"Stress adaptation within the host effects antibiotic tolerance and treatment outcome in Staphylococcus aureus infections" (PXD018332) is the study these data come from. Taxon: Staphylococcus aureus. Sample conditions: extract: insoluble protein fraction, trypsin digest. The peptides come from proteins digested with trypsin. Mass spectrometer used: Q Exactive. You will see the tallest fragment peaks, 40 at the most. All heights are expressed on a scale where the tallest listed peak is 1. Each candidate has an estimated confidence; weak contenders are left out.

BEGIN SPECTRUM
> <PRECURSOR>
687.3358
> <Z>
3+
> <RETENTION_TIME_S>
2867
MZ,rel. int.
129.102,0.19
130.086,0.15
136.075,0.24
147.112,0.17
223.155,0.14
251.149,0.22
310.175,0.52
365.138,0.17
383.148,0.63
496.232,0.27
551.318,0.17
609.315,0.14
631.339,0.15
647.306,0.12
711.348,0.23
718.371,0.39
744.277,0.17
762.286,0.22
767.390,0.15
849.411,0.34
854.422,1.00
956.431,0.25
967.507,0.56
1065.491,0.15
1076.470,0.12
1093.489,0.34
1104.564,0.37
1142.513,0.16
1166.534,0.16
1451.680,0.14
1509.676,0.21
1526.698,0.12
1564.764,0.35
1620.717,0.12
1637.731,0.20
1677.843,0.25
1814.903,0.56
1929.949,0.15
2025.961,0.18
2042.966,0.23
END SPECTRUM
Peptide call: MNHLLSMEHLSTDQIYK (prob. 0.99)
Share of listed intensity explained: 76%
Protein's organism: Staphylococcus aureus
Observed mass: 2058.986 Da
Stretches of unproven order: M1-N2, S6-E8, T12-D13
Annotation:
147.112 y1
310.175 y2
551.318 y4
767.390 y6
854.422 y7
967.507 y8
1104.564 y9
1451.680 y12
1564.764 y13
1677.843 y14
1814.903 y15
383.148 b3
496.232 b4
609.315 b5
956.431 b8
1093.489 b9
647.306 b11^2
1509.676 b13
1637.731 b14
129.102 y1-H2O
130.086 y1-NH3
365.138 b3-H2O
1076.470 b9-NH3
1620.717 b14-NH3
1065.491 a9
223.155 HL-CO internal
251.149 HL internal
136.075 imm(Y)
Probably co-isolated: M(ox)HDFNTMSTEMSEDVIR, charge 3, m/z 686.96; its peaks: y5 631.339, y6 718.371, b6 762.286, y7 849.411, y10 1166.534